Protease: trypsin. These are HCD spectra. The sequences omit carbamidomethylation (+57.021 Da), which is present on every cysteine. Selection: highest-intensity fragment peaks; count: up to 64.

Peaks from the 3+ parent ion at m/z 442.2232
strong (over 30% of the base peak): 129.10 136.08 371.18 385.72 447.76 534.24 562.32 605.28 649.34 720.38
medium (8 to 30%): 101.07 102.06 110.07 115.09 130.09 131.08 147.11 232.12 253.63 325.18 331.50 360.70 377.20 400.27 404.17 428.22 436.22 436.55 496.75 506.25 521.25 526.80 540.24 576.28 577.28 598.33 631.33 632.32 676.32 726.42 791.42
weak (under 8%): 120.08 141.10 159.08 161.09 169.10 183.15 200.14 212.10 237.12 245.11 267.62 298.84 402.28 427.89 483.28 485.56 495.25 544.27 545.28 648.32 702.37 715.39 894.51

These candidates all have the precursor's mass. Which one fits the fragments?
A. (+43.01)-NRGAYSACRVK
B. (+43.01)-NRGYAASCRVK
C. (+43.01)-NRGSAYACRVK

Pick B, (+43.01)-NRGYAASCRVK. Count the b and y ions that match: 9 for A, 14 for B and 6 for C.

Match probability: 99%
Fragment ions:
- y5, 649.34
- b5, 605.28
- b4, 534.24
- y1-H2O, 129.10
- y6, 720.38
- imm(Y), 136.08
- y4, 562.32
- b3, 371.18
- y5++, 325.18
- b9++, 540.24
- a5, 577.28
- y1, 147.11
- a4, 506.25
- b6, 676.32
- y1-NH3, 130.09
- precursor-NH3+++, 436.55
- y5-NH3, 632.32
- y7, 791.42
- precursor-H2O+++, 436.22
- y6++, 360.70
- int AS-CO, 131.08
- y5-H2O, 631.33
- int SCR, 404.17
- int AS, 159.08
- b4++, 267.62
- y4-NH3, 545.28
- y6-H2O, 702.37
- a6, 648.32
- y3, 402.28